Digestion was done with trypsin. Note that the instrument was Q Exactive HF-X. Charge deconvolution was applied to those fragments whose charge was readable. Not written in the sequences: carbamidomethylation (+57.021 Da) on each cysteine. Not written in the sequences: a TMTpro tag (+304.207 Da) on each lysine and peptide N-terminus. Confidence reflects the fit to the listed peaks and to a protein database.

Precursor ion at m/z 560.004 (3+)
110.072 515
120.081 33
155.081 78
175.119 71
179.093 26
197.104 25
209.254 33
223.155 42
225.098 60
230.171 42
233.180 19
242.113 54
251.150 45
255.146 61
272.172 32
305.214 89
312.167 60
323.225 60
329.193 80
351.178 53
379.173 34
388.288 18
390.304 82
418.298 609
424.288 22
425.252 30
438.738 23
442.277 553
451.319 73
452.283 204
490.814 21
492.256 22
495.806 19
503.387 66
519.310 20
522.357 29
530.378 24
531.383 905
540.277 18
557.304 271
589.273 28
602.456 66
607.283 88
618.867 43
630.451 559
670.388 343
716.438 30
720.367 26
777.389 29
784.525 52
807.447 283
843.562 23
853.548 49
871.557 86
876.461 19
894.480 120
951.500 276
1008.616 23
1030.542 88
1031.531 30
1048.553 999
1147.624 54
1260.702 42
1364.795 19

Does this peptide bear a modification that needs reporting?
No, none to report.

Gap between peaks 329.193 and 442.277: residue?
A difference of 113.084 is observed; it matches leucine or isoleucine (L/I), residue mass 113.084.

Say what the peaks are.
y1 +R 175.12, y2 +P 272.17, y3 +G 329.19, y4 +L 442.28, y5 +D 557.30, y6 +L 670.39, y7 +H 807.45, y8 +S 894.48, y9 +G 951.50, y10 +P 1048.55, y11 +V 1147.62, y12 +L 1260.70, b1 +L 418.30, b2 +L 531.38, b3 +V 630.45, b5 +PG 784.53, b6 +S 871.56, b7 +H 1008.62, b9^2 +LD 618.87, y2-NH3 255.15, y3-NH3 312.17, y4-NH3 425.25, y5-NH3 540.28, y8-H2O 876.46, y8-H2O^2 438.74, y10-H2O 1030.54, y10-NH3 1031.53, b6-H2O 853.55, b7-H2O^2 495.81, a1 390.30, a2 503.39, a3 602.46, a6 843.56, internal PG 155.08, internal SH-CO 197.10, internal HL-CO 223.16, internal SH 225.10, internal PGS 242.11, internal HL 251.15, internal PGSH 379.17, internal PGSHL 492.26, internal PGSHLD 607.28, H immonium 110.07, whole tag 305.21

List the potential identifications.
- LLVPGSHLDLGPR | 0.99

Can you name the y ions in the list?
y1, y2, y3, y4, y5, y6, y7, y8, y9, y10, y11 and y12.

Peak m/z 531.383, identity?
Ion: b2. m/z: 531.383. Corresponds to the first 2 residues (LL), charge 1+.

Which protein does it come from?
Ribonucleases P/MRP protein subunit POP1 (POP1, A0A9F2NQ70), residues 544 to 556.